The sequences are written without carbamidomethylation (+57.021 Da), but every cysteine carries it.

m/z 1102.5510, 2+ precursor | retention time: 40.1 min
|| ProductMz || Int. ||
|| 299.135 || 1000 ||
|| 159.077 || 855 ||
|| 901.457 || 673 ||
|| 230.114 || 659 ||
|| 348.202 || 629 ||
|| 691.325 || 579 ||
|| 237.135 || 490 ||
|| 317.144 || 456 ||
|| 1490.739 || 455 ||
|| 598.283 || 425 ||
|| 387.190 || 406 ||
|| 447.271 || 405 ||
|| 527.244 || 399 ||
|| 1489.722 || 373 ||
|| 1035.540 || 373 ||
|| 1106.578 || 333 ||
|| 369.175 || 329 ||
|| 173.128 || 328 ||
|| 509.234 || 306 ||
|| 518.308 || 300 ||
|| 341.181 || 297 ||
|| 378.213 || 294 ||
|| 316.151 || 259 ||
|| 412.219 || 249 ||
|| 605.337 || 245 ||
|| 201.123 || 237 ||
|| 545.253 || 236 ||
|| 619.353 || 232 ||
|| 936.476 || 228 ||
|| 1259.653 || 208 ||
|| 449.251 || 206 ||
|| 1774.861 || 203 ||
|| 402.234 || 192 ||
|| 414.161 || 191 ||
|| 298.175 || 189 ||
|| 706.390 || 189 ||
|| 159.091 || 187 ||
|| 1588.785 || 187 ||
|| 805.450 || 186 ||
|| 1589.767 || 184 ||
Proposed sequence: TGASIDAVTESGLTPLHVASFM
Match probability: 0.90
Other contenders: none in contention
PTMs: none
Formula: C96H154N24O33S
Mass error: +2.0 ppm
Share of listed intensity explained: 68%
Bonds covered: 10 of 21
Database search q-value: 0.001
Observed mass: 2203.087 Da
Annotation:
159.08 → b(2)
173.13 → SI-CO internal
201.12 → SI internal
230.11 → b(3)
237.14 → HV internal
299.14 → b(4)-H2O
316.15 → SID internal
317.14 → b(4)
348.20 → PLH internal
412.22 → b(5)-H2O
447.27 → PLHV internal
449.25 → TPLH internal
518.31 → PLHVA internal
527.24 → b(6)-H2O
545.25 → b(6)
598.28 → b(7)-H2O
605.34 → PLHVAS internal
691.33 → y(6)
901.46 → y(8)
1259.65 → y(12)
1489.72 → y(14)
1588.79 → y(15)
1774.86 → y(17)

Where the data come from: Digestion enzyme: trypsin. Acquisition: HCD on Q Exactive HF.